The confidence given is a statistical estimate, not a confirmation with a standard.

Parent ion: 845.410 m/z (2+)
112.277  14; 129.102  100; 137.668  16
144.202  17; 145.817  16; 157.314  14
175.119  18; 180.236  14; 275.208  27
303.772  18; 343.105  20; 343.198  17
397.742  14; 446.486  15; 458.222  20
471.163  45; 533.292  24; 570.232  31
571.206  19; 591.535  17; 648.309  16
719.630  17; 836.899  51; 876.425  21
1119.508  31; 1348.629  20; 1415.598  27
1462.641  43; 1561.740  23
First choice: KVDDLNEDLDEEKK, almost certain, 99%
Mods: none | Monoisotopic mass: 1688.8105 Da | Intensity explained: 55% | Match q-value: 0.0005 | From protein: GRIP and coiled-coil domain-containing protein 2-like (LOC116301995, A0A6P8IJG5) | Observed mass: 1688.805 Da | Order not shown by the fragments: N6-E7, D8-L9
Annotation: y(2)+ (275.208), y(4)+ (533.292), y(5)+ (648.309), y(7)+ (876.425), y(9)+ (1119.508), y(12)+ (1462.641), y(13)+ (1561.740), b(3)+ (343.198), b(4)+ (458.222), b(12)+ (1415.598), y(1)-H2O+ (129.102), p-NH3++ (836.899)

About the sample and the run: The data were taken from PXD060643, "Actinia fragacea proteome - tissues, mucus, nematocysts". Derived from Actinia fragacea. The sample: material: nematocysts; extract: SDT buffer protein extract, trypsin digest. enzyme=trypsin. Note that the instrument was Q Exactive HF.